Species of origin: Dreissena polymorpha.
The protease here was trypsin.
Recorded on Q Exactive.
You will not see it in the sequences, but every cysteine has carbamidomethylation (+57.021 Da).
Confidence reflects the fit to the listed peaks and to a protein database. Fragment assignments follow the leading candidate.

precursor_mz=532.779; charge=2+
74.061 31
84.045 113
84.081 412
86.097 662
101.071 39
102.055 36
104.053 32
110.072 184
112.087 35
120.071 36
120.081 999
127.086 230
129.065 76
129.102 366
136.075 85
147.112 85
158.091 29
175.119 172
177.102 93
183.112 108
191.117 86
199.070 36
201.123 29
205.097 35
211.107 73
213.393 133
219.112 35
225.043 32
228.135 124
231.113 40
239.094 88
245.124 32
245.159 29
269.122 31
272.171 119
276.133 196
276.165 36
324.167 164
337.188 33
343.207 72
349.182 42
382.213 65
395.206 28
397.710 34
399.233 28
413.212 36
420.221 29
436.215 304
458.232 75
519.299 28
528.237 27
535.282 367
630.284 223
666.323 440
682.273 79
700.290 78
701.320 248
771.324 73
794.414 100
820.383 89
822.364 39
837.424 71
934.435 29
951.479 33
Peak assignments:
86.097,imm L/I
104.053,imm M
112.087,imm R-NH3
158.091,y1-NH3+
175.119,y1+
211.107,b2-NH3+
228.135,b2+
245.124,y2-NH3+
349.182,y3+
382.213,b3-NH3+
399.233,b3+
436.215,y4+
535.282,y5+
666.323,y6+
837.424,y7+
934.435,y8-NH3+
Top candidate: LNK[Carbamyl]MVSSSR
Match confidence: 90%
PTMs: carbamylation on K3
Explained intensity: 32%
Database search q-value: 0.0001
Protein: KOW domain-containing protein (DPMN_166102, A0A9D4EW81)
Location: 3-11
Species: Dreissena polymorpha
Measured neutral mass: 1063.543 Da
Order taken from the database: L1-N2